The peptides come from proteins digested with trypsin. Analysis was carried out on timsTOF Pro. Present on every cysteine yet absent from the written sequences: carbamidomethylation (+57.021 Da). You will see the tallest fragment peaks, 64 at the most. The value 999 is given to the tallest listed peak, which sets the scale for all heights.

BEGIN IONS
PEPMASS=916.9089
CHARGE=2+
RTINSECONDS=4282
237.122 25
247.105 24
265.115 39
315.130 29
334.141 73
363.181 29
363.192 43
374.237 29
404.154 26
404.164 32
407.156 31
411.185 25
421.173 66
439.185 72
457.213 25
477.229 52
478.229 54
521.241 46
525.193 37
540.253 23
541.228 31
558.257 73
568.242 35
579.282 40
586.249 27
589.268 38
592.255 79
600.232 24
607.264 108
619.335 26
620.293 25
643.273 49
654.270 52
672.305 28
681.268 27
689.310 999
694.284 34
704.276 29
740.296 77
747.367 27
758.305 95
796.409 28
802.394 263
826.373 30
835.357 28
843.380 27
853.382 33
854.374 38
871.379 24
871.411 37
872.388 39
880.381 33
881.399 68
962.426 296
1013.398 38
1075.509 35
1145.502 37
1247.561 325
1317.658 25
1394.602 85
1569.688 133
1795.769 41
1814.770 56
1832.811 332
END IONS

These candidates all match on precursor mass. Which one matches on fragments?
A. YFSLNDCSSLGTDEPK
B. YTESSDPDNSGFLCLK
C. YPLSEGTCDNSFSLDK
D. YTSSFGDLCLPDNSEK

Answer D: YTSSFGDLCLPDNSEK. Matches (b and y ions) = 1 for A, 2 for B, 1 for C and 16 for D.

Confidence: 99%
Assignments:
ion	m/z
y3 +SEK	363.192
y4 +N	477.229
y5 +D	592.255
y6 +P	689.310
y7 +L	802.394
y8 +C	962.426
y9 +L	1075.509
y11 +GD	1247.561
y12 +F	1394.602
y15^2 +TSS	835.357
b2 +YT	265.115
b4 +SS	439.185
b5 +F	586.249
b6 +G	643.273
b7 +D	758.305
b8 +L	871.379
y15-18^2	826.373
b2-18	247.105
b3-18	334.141
b4-18	421.173
b5-18	568.242
b7-18	740.296
b8-18	853.382
b9-18	1013.398
a2	237.122
a4	411.185
a5	558.257
prec	1832.811
internal SFGD	407.156